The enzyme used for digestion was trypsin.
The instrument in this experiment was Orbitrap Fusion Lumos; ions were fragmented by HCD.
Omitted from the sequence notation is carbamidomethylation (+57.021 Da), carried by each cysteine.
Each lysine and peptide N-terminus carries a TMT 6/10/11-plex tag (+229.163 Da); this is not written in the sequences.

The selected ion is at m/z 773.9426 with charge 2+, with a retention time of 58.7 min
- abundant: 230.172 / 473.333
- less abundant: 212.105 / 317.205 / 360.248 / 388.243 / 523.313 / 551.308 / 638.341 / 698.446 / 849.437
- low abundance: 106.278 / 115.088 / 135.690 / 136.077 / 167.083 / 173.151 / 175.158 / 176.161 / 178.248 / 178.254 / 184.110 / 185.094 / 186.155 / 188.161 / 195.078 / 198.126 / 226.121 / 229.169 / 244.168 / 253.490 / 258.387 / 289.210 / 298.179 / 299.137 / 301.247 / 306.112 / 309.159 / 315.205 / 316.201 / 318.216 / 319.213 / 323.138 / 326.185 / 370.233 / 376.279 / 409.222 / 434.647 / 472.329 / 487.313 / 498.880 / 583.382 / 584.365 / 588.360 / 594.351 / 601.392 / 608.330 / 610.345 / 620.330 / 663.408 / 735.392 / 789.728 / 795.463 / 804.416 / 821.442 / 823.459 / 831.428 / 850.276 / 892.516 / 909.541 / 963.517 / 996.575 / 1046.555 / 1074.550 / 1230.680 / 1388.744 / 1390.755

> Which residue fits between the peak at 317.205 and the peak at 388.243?
The spacing of 71.038 matches alanine (A), whose residue mass is 71.037.

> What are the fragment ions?
136.077 [imm Y], 167.083 [int. SP-H2O], 184.110 [int. PN-CO], 185.094 [int. SP], 198.126 [int. PQ-CO], 212.105 [int. PN], 226.121 [int. PQ], 230.172 [intact tag], 289.210 [a1], 299.137 [int. SPN], 309.159 [int. PNP], 317.205 [b1], 360.248 [a2], 370.233 [b2-H2O], 376.279 [y1], 388.243 [b2], 473.333 [y2], 523.313 [a3], 551.308 [b3], 583.382 [y3-H2O], 584.365 [y3-NH3], 601.392 [y3], 610.345 [a4], 620.330 [b4-H2O], 638.341 [b4], 698.446 [y4], 735.392 [b5], 795.463 [y5-NH3], 821.442 [a6], 831.428 [b6-H2O], 849.437 [b6], 892.516 [y6-NH3], 909.541 [y6], 996.575 [y7], 1046.555 [a8], 1074.550 [b8], 1230.680 [y9]

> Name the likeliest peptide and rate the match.
SAYSPNPQPK, very strong

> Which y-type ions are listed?
y1, y2, y3, y4, y6, y7 and y9.